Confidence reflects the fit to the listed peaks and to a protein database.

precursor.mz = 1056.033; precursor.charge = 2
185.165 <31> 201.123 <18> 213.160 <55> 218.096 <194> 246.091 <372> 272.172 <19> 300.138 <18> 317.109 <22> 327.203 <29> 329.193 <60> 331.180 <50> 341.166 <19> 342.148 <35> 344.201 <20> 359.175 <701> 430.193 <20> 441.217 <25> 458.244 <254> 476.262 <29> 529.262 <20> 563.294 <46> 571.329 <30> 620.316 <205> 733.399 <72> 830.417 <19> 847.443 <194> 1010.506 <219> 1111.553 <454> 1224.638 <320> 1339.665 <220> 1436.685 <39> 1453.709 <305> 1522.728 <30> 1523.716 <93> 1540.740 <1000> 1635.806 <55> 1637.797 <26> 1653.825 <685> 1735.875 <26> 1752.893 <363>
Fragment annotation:
185.165: internal IV-CO
201.123: internal IS
213.160: internal IV
218.096: a2
246.091: b2
272.172: y2
317.109: internal SND
329.193: y3
331.180: a3
341.166: b3-H2O
342.148: b3-NH3
344.201: internal MIV
359.175: b3
430.193: internal ISND
441.217: b4-NH3
458.244: b4
476.262: y4
563.294: y5
571.329: b5
620.316: y6
733.399: y7
830.417: y8-NH3
847.443: y8
1010.506: y9
1111.553: y10
1224.638: y11
1339.665: y12
1436.685: y13-NH3
1453.709: y13
1522.728: y14-H2O
1523.716: y14-NH3
1540.740: y14
1635.806: b15
1653.825: y15
1735.875: y16-NH3
1752.893: y16
Possible sequences:
1. NMIVISNDITYNIGSFGPR - confident, 99%
PTMs: none | Elemental formula: C93H147N25O29S | Share of listed intensity explained: 99% | Backbone bonds with an ion: 16 of 18 | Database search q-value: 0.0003 | Protein match: Acetyl-CoA carboxylase, mitochondrial (HFA1, P32874) | Location: 1626-1644 | Observed mass: 2110.051 Da | Residues whose order the peaks leave open: N1-M2, P18-R19

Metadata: This sample is of Saccharomyces cerevisiae origin. The sample was digested using trypsin. The instrument in this experiment was Orbitrap Fusion Lumos. Fragment m/z values are singly charged equivalents where a charge could be assigned, and as recorded otherwise.